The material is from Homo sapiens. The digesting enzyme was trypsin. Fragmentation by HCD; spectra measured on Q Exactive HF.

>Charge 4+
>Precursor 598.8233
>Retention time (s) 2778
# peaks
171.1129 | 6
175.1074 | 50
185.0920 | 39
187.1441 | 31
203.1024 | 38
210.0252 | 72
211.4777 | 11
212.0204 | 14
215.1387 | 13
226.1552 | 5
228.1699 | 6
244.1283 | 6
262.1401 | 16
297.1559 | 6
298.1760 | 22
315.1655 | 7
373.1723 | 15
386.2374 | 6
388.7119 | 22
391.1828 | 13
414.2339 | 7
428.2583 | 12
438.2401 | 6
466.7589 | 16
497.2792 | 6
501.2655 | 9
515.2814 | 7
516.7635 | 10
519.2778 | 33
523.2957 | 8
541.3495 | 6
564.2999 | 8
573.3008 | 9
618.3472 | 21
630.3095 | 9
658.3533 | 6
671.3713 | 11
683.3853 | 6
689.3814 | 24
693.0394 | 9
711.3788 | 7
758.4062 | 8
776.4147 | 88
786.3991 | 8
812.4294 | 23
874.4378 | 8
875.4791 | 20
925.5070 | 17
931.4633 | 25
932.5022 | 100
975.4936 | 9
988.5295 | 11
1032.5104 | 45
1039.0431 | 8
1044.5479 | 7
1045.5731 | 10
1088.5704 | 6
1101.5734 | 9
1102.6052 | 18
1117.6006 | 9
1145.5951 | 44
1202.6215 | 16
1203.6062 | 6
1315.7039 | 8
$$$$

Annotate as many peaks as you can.
internal GL	171.1129
a2	175.1074
b2-H2O	185.0920
internal TL-CO	187.1441
b2	203.1024
internal TL	215.1387
internal VK	228.1699
y2-H2O	244.1283
y2	262.1401
b3-H2O	298.1760
internal GVSA	315.1655
y3-H2O	373.1723
internal SAVK	386.2374
y7++	388.7119
y3	391.1828
internal TGLR	428.2583
y8++	438.2401
y9++	466.7589
y4-H2O	501.2655
y4	519.2778
y10++	523.2957
b11++	564.2999
y5	618.3472
y6-H2O	671.3713
y6	689.3814
y20+++	693.0394
y7-H2O	758.4062
y7	776.4147
y8	875.4791
y9	932.5022
y19++	988.5295
y20++	1039.0431
y10	1045.5731
y11	1102.6052

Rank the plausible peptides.
TTLTGLRPGTEYGIGVSAVKEDK (99%)

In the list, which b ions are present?
b2 and b11.

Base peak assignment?
mz=932.5022; ion=y9; description=the last 9 residues (GVSAVKEDK), charge 1+

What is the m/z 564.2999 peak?
m/z: 564.2999 | Ion: b11++ | Description: the first 11 residues (TTLTGLRPGTE), charge 2+

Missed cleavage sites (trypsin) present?
After K20; 1 in total.